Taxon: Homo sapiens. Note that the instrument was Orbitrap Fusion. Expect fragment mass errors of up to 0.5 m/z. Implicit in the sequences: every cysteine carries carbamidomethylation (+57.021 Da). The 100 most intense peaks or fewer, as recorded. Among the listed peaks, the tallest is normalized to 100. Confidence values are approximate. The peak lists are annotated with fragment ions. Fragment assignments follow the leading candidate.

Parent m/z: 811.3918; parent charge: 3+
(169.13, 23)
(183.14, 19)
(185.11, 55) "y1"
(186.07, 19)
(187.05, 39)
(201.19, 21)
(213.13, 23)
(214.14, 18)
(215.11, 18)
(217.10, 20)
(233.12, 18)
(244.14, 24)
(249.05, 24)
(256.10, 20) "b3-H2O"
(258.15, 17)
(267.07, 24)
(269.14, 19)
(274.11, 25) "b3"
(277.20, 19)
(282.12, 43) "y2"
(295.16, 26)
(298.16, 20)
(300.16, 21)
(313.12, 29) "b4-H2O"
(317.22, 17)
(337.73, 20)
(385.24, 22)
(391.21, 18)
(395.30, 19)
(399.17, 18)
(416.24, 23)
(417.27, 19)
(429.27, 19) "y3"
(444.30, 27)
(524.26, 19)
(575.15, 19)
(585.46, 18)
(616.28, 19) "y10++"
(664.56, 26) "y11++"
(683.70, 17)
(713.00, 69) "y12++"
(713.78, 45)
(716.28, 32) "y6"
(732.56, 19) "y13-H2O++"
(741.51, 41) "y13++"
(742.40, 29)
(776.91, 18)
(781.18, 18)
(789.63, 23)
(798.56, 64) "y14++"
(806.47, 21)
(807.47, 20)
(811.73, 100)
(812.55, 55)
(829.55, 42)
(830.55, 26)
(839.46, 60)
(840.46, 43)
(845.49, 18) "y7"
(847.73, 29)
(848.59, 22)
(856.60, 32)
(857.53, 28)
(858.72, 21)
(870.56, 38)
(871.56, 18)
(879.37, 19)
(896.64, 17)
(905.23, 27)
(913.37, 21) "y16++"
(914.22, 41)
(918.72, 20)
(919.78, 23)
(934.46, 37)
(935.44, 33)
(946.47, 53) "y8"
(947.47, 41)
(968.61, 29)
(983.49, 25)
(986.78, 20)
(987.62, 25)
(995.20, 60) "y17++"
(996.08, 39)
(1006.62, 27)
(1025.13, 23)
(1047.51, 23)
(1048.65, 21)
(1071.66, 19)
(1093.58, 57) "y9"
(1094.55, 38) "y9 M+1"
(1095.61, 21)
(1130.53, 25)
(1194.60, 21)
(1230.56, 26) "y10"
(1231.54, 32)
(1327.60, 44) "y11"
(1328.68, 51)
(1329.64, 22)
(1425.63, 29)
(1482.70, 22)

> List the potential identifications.
GSEGLYMVNGPPHFTESTVFPR(+10)
Posterior probability: 99%

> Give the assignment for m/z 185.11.
m/z 185.11, ion y1, the last residue (R), charge 1+.

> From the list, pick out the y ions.
y1, y2, y3, y6, y7, y8, y9, y10, y11, y12, y13, y14, y16 and y17.

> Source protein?
Eukaryotic translation initiation factor 2A (EIF2A, Q9BY44), residues 12 to 33.

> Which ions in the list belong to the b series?
b3.